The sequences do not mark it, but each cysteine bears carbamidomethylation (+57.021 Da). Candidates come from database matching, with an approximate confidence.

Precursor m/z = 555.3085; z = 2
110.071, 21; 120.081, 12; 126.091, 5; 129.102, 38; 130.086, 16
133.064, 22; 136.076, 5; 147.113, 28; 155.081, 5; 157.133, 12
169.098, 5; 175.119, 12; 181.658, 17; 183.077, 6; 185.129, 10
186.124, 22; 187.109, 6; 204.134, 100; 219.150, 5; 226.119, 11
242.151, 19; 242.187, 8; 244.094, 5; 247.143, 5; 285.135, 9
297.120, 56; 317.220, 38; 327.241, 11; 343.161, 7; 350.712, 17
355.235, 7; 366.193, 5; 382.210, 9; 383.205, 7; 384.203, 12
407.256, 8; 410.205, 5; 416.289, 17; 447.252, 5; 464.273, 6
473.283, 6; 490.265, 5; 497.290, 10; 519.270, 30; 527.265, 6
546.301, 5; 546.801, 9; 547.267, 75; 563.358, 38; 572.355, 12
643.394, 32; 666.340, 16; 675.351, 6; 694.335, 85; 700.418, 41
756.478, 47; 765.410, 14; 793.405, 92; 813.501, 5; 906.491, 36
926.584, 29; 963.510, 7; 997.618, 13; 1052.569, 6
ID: [-17.0265]-QANLHFVIGK (very high)
Modified residues: cyclisation to pyroglutamate on the N-terminus; Error: -0.4 ppm; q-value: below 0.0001; Organism: Mycobacterium tuberculosis; Neutral mass: 1108.602 Da
Peak labels:
  147.113 y1
  204.134 y2
  317.220 y3
  416.289 y4
  563.358 y5
  700.418 y6
  350.712 y6++
  813.501 y7
  407.256 y7++
  464.273 y8++
  183.077 b2
  297.120 b3
  410.205 b4
  547.267 b5
  694.335 b6
  793.405 b7
  906.491 b8
  963.510 b9
  129.102 y1-H2O
  130.086 y1-NH3
  186.124 y2-H2O
  187.109 y2-NH3
  155.081 a2
  382.210 a4
  519.270 a5
  666.340 a6
  765.410 a7
  546.301 prec-H2O++
  546.801 prec-NH3++
  219.150 internal FV-CO
  247.143 internal FV
  285.135 internal HF
  384.203 internal HFV
  497.290 internal LHFV
  110.071 Imm-H
  120.081 Imm-F
Likely also present: IAGILAVQAVR (2+, m/z 555.85): y1 175.119, b2 185.129, b3 242.151, b4 355.235, y4 473.283, y5 572.355, y6 643.394, y7 756.478, y9 926.584, y10 997.618

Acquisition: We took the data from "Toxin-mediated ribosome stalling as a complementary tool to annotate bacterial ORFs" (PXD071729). Taxonomy: Mycobacterium tuberculosis H37Rv. Digest: trypsin. Mass spectrometer used: Orbitrap Eclipse.